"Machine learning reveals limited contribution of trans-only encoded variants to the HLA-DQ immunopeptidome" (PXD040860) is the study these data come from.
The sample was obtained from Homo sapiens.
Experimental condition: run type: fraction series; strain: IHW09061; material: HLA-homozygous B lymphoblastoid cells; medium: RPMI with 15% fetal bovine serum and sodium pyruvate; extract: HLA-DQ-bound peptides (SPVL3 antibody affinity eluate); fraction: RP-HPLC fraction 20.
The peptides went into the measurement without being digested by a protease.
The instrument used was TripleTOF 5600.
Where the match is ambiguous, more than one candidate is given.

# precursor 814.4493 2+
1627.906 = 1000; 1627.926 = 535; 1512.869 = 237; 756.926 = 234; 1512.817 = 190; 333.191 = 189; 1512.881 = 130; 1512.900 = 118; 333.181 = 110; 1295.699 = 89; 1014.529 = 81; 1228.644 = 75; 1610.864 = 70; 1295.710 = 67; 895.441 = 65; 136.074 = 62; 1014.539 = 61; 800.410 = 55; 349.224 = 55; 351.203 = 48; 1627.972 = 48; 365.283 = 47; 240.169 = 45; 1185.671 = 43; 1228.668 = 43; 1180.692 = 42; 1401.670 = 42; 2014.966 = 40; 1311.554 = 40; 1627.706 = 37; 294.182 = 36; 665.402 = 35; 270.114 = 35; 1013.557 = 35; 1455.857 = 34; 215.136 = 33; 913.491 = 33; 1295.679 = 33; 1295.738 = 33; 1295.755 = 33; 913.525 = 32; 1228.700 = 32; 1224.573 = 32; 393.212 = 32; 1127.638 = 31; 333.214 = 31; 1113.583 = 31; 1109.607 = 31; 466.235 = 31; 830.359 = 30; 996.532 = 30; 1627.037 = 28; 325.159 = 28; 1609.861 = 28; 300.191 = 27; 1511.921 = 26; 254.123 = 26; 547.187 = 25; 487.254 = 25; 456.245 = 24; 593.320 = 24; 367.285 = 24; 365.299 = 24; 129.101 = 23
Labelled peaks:
333.191	y(3)
1455.857	y(13)
1512.869	y(14)
756.926	y(14)^2
270.114	b(3)
1180.692	b(11)
1295.699	b(12)
800.410	y(7)-NH3
913.491	y(8)-NH3
1013.557	y(9)-H2O
1014.529	y(9)-NH3
1127.638	y(10)-NH3
1228.668	y(11)-NH3
466.235	b(5)-H2O
1627.906	precursor
Peptide matches:
#1 DGPITITIVNRDGTR - 90%
Modified residues: none; Calculated monoisotopic mass: 1626.8689 Da; Precursor error: +9.3 ppm; Bonds covered: 5 of 14; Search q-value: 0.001; Organism: Homo sapiens; Observed mass: 1626.884 Da; Order not shown by the fragments: I4-R11, G13-R15